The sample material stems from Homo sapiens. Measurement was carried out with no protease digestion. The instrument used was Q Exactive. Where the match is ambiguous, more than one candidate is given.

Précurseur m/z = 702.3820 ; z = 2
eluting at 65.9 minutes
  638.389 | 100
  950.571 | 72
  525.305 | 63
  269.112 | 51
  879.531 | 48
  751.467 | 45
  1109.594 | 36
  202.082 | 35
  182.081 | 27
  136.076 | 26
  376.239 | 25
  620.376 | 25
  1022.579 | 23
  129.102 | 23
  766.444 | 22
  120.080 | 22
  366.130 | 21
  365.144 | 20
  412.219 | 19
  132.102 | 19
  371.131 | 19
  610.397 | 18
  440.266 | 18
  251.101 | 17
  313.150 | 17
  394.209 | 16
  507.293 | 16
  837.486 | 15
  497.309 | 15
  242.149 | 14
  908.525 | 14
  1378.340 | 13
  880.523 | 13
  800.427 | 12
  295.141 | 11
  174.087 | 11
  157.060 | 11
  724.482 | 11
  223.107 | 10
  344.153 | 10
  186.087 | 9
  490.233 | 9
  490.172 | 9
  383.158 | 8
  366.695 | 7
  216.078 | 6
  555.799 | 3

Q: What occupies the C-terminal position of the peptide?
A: That is leucine or isoleucine (L/I).

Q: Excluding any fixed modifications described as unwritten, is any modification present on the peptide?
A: No, none.

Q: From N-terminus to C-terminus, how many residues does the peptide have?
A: Number of residues: 14.

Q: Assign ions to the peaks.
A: [(132.102, "y1"), (136.076, "imm Y"), (174.087, "internal-NS-CO"), (186.087, "internal-AN"), (202.082, "internal-NS"), (223.107, "internal-SY-CO"), (242.149, "internal-LQ"), (251.101, "internal-SY"), (295.141, "b4-H2O"), (313.150, "b4"), (365.144, "internal-NSY"), (394.209, "b5-H2O"), (412.219, "b5"), (497.309, "a6"), (507.293, "b6-H2O"), (525.305, "b6"), (610.397, "a7"), (620.376, "b7-H2O"), (638.389, "b7"), (766.444, "b8"), (837.486, "b9"), (880.523, "a10"), (908.525, "b10"), (1022.579, "b11"), (1109.594, "b12")]

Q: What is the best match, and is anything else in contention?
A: PGGTVLLQAANSYL
How sure: 0.85
Other contenders: IPGGTVLLQAANSY - 0.10

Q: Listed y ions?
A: y1.